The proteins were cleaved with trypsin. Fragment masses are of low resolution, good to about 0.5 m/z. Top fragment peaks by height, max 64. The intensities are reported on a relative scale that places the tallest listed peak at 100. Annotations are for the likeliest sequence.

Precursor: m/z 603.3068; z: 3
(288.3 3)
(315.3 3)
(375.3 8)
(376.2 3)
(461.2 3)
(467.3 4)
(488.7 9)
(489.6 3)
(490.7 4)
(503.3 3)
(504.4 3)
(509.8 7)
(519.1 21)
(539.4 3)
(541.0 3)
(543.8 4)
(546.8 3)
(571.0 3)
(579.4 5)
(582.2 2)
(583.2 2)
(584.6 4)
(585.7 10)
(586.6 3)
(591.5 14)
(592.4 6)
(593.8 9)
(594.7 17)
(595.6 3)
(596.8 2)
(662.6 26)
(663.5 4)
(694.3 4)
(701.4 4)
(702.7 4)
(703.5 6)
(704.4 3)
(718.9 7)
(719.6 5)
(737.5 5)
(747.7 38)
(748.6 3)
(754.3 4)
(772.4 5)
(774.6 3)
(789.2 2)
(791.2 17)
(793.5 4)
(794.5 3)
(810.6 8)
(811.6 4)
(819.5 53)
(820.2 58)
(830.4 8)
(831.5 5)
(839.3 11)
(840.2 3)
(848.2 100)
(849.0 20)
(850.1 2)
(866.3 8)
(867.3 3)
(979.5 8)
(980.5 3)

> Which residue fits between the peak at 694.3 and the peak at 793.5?
The residue mass of valine (V) is 99.1, which matches the gap of 99.2.

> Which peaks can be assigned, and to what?
y17++: 848.2
y16++: 819.5
y14++: 747.7
y12++: 662.6
y9++: 519.1
y15++: 791.2
y17-H2O++ or y17-NH3++: 839.3
y16-H2O++: 810.6
y5: 579.4
b9: 772.4
y7: 793.5
y6: 694.3
b4: 315.3

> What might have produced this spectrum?
LGGSGIDGDDKVDFTAIK, probability 0.99

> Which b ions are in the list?
b4 and b9.

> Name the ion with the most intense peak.
m/z 848.2 is identified as y17++, representing the last 17 residues (GGSGIDGDDKVDFTAIK), charge 2+.